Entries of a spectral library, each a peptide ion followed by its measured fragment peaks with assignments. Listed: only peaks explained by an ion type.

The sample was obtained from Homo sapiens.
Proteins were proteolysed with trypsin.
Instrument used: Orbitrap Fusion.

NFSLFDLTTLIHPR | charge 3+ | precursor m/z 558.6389
[
	234.124; 100 a2
	120.080; 90 immonium F
	736.450; 79 y6
	837.499; 69 y7
	522.317; 58 y4
	272.172; 54 y2
	409.232; 48 y3
	635.402; 39 y5
	173.128; 38 int. SL-CO
	1065.608; 38 y9
	201.123; 32 int. SL
	262.119; 27 b2
	331.141; 24 b3-H2O
	950.577; 20 y8
	1212.684; 19 y10
	376.188; 18 int. LFD
	245.093; 14 b2-NH3
	263.102; 13 int. FD
	606.842; 12 y10++
	463.218; 12 int. SLFD
	175.119; 10 y1
	349.149; 8 b3
	215.139; 8 int. LT
	318.206; 7 y5++
	229.117; 6 int. DL
	110.071; 5 immonium H
]
Match confidence: 0.99